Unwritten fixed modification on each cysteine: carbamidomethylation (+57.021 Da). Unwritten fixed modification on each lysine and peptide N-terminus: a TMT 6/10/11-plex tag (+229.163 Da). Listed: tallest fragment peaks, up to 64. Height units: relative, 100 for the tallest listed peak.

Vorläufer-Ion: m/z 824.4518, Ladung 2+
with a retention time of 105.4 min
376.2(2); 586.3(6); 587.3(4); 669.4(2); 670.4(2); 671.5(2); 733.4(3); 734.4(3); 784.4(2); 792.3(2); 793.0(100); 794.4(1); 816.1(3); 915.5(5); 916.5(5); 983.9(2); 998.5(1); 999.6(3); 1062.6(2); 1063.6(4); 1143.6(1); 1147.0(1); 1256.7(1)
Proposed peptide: LQDLTDVQIM[Oxidation]AR (60%) / something unlisted (40%)
Neutral mass: 1646.889 Da
Identified fragments: 733.4 y6; 1062.6 y9; 586.3 b3; 915.5 b6

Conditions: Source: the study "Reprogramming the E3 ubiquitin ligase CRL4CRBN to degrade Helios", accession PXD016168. Source species: Homo sapiens. Conditions of this sample: run type: fraction series; strain: Jurkat; material: cells; health: T-cell acute lymphoblastic leukemia cell line; time: 4 hours; tmt channels: vehicle (DMSO) x3, ALV1 1 µM, ALV2 1 µM; fraction: 3. The digest was prepared with trypsin. Instrument = Orbitrap Fusion Lumos; fragmentation = CID. Fragments were measured at unit resolution, so match them within 0.5 m/z.